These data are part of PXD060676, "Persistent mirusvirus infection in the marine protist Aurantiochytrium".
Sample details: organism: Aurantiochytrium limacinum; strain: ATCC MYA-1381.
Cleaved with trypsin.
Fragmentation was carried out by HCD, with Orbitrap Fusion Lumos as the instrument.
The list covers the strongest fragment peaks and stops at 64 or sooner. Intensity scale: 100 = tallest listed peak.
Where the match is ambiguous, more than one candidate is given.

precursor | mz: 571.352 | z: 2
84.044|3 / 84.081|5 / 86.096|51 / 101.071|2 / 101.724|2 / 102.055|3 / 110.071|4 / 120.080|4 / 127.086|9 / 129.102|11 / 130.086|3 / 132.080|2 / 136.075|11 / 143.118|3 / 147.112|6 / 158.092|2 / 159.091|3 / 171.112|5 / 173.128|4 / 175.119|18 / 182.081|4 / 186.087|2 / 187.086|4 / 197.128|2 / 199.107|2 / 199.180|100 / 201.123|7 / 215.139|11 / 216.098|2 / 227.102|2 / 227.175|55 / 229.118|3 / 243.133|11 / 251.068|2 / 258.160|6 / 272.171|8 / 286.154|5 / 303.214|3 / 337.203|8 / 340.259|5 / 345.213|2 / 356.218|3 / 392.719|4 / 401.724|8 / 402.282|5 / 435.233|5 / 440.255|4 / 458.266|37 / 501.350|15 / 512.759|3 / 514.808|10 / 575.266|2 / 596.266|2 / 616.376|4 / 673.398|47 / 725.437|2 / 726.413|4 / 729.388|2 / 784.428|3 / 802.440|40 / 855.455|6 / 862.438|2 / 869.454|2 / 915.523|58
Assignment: LILEGDVVKR
How sure: 99%
Modifications: none
Formula: C51H92N14O15
Theoretical neutral mass: 1140.6867 Da
Share of listed intensity explained: 77%
Cleavages seen: 9 of 9
Neutral mass: 1140.689 Da
Fragment ions:
mz,ion
84.04,E-H2O immonium
84.08,K-NH3 immonium
86.10,L/I immonium
102.06,E immonium
158.09,y1-NH3
175.12,y1
199.18,a2
215.14,int LE-CO
227.18,b2
243.13,int LE
303.21,y2
337.20,y6^2+
340.26,b3
356.22,int ILE
392.72,y7-H2O^2+
401.72,y7^2+
402.28,y3
458.27,y8^2+
501.35,y4
514.81,y9^2+
616.38,y5
673.40,y6
784.43,y7-H2O
802.44,y7
915.52,y8